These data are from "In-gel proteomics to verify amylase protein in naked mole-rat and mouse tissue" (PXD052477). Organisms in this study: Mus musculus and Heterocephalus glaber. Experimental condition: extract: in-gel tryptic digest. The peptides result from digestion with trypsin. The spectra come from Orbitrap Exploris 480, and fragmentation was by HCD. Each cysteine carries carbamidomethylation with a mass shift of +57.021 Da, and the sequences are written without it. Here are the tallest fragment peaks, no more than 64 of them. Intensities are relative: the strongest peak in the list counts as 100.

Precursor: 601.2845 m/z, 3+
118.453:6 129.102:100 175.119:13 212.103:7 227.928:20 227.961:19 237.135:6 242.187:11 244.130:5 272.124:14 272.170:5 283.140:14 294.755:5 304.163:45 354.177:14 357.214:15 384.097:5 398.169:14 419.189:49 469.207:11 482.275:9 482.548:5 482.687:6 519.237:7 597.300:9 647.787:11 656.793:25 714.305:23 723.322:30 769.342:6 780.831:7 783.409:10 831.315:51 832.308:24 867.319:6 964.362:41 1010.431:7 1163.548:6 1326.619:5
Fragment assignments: y1 175.119, y2 304.163, y3 419.189, y6 867.319, y7 964.362, y7++ 482.687, y12++ 723.322, y12+++ 482.548, y13++ 780.831, b2 242.187, b3 357.214, y12-H2O++ 714.305, internal PNA 283.140, internal PNAA 354.177, internal DPNA 398.169, internal PNAAK 482.275
Peptide candidates:
1) IKDPNAAKPDDW[Dioxidation]DER - 85%
PTMs: dioxidation on W12 | Molecular formula: C76H116N22O29 | Theoretical neutral mass: 1800.8279 Da | Cleavages seen: 7 of 14 | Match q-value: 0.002 | Measured neutral mass: 1800.832 Da | Order not fixed by the main ion series: I1-K2, P4-K8, D10-W12